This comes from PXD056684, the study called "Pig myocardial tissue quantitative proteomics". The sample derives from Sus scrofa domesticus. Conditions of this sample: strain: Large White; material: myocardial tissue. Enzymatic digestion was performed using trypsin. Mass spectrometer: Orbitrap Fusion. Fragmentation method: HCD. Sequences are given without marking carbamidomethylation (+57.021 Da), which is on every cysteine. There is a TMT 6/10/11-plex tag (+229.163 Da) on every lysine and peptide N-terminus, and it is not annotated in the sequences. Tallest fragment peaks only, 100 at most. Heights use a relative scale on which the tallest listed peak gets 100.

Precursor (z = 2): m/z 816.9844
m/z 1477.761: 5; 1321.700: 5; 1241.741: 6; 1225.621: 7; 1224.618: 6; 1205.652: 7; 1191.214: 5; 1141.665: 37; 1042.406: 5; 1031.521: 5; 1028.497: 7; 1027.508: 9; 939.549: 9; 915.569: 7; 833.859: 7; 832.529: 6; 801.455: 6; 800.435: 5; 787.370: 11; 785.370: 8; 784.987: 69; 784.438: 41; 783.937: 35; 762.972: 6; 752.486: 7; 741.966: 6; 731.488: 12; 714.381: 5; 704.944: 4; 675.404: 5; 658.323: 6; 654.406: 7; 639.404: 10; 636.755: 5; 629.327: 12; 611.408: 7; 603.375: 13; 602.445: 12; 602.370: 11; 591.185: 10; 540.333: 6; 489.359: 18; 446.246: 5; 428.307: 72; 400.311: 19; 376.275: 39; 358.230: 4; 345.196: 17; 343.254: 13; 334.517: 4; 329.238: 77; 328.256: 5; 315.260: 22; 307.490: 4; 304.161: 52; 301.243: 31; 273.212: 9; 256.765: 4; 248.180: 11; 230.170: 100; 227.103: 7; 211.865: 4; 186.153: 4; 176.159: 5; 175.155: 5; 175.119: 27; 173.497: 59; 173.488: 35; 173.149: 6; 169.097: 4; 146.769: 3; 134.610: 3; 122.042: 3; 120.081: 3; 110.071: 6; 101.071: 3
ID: VVPEM(+15.99)TELLK, 99%
Modified residues: oxidation on M5 | Chemical formula: C68[13C]8H131N13[15N]2O21S | Monoisotopic mass: 1631.9574 Da | Precursor error: -1.9 ppm | Intensity explained: 46% | Bond coverage: 8 of 9 | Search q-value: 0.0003 | Stretches of unproven order: P3-E4
Peak assignments:
230.170  whole tag
329.238  b1
428.307  b2
784.987  precursor-CH4SO++
376.275  y1
1141.665  y8-CH4SO
301.243  a1
400.311  a2
489.359  y2
602.445  y3
731.488  y4
915.569  y6-CH4SO
1205.652  y8
654.406  b4
832.529  y5
1031.521  b7